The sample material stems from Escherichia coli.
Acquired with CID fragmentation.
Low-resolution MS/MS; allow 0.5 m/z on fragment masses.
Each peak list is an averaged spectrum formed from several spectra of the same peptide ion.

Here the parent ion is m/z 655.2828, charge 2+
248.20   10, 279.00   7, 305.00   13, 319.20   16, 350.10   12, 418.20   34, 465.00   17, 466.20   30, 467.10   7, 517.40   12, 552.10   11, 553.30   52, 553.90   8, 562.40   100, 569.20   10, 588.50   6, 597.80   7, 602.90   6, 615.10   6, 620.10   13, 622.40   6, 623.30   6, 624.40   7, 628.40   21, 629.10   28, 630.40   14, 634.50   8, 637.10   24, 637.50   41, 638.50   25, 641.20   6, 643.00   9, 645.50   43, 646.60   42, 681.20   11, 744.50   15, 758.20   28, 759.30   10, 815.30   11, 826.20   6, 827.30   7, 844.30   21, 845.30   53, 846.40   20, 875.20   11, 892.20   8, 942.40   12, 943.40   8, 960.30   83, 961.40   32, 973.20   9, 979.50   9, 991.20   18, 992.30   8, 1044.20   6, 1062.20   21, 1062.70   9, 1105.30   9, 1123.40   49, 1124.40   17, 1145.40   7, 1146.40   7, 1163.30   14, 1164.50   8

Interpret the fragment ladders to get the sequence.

Precursor at m/z 655.2828 and 2+, hence neutral mass 1308.551 Da.

y ladder, starting at 19.018 for water plus a proton, read from the C-terminus:
y2 248.20: +229.18 = a gap (could be D + N, or K/Q + T, in either order)
y3 319.20: +71.00 = A
y4 466.20: +147.00 = F
y5 629.10: +162.90 = Y
y6 758.20: +129.10 = E
y7 845.30: +87.10 = S
y8 960.30: +115.00 = D
y9 1123.40: +163.10 = Y
From the last y ion to the whole peptide (MH+): 186.16 = a gap (could be W, or A + D, or E + G, or S + V, in either order)

b ladder from the N-terminus, baseline proton = 1.007:
b ion 350.10: +349.09 = a gap (could be W + Y, in either order)
b ion 465.00: +114.90 = D
b ion 552.10: +87.10 = S
b ion 681.20: +129.10 = E
b ion 844.30: +163.10 = Y
b ion 991.20: +146.90 = F
b ion 1062.20: +71.00 = A
b ion 1163.30: +101.10 = T
Mass difference, last b ion to MH+ minus H2O: 128.25 = K/Q

Partial sequence: [186.16]YDSEYFAT(K/Q).

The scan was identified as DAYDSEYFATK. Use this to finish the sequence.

DA weighs 186.064, for the gap of 186.16.
The peptide's calculated mass is 1308.551 Da.

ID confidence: high
Peak assignments: 248.20 -> y2 +TK | 319.20 -> y3 +A | 466.20 -> y4 +F | 629.10 -> y5 +Y | 758.20 -> y6 +E | 845.30 -> y7 +S | 960.30 -> y8 +D | 1123.40 -> y9 +Y | 562.40 -> y9++ | 597.80 -> y10++ +A | 350.10 -> b3 +DAY | 465.00 -> b4 +D | 552.10 -> b5 +S | 681.20 -> b6 +E | 844.30 -> b7 +Y | 991.20 -> b8 +F | 1062.20 -> b9 +A | 1163.30 -> b10 +T | 827.30 -> y7-H2O | 942.40 -> y8-H2O | 1105.30 -> y9-H2O | 553.30 -> y9-H2O++ | 826.20 -> b7-H2O | 973.20 -> b8-H2O | 1044.20 -> b9-H2O | 1145.40 -> b10-H2O | 467.10 -> y4 13C | 759.30 -> y6 13C | 846.40 -> y7 13C | 943.40 -> y8-H2O 13C | 961.40 -> y8 13C | 992.30 -> b8 13C | 1124.40 -> y9 13C | 1164.50 -> b10 13C